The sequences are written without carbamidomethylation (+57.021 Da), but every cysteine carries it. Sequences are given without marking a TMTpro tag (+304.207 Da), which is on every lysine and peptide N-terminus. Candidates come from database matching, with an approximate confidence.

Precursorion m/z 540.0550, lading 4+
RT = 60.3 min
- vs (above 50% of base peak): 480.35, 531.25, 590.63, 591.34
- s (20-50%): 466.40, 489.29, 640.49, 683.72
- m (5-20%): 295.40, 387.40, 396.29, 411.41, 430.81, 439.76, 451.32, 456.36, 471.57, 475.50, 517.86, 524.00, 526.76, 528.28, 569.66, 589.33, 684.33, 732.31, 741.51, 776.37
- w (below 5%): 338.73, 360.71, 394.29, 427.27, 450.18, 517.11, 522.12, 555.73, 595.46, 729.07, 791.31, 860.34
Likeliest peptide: GLNSDSVTEETLRK
Confidence in the match: confident
Calculated mass: 2156.1934 Da | Explained intensity: 45% | Bonds covered: 9 of 13 | Protein match: Carbamoyl-phosphate synthase [ammonia], mitochondrial (Cps1, Q8C196) | Species: Mus musculus | Observed mass: 2156.191 Da | Order taken from the database: G1-L2, T8-E10, L12-R13
Annotated peaks:
451.32: y1 +K
360.71: y3²⁺ +LR
411.41: y4²⁺ +T
591.34: y7²⁺ +TEE
640.49: y8²⁺ +V
683.72: y9²⁺ +S
741.51: y10²⁺ +D
475.50: b2 +GL
589.33: b3 +N
791.31: b5 +SD
439.76: b6²⁺ +S
489.29: b7²⁺ +V
480.35: b7-H2O²⁺

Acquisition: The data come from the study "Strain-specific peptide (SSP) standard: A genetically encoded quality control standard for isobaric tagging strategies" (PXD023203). Organism: Mus musculus. A TMTpro 16-plex reference sample built from liver proteomes of eight genetically divergent mouse strains serves as a standard to measure reporter-ion interference, using peptides carrying strain-specific missense variants. The same mixed standard was injected in triplicate with three acquisition methods (high-resolution MS2, SPS-MS3, real-time-search MS3), each with and without FAIMS ion mobility. Recorded for this sample: material: liver; mixed channels: liver from 8 mouse strains (129S1/SvImJ, A/J, C57BL/6J, CAST/EiJ, NOD/ShiLtJ, NZO/HlLtJ, PWK/PhJ, WSB/EiJ). enzyme=trypsin. Precursors were fragmented using CID; instrument: Orbitrap Eclipse. MS2 resolution: low (0.5 m/z tolerance).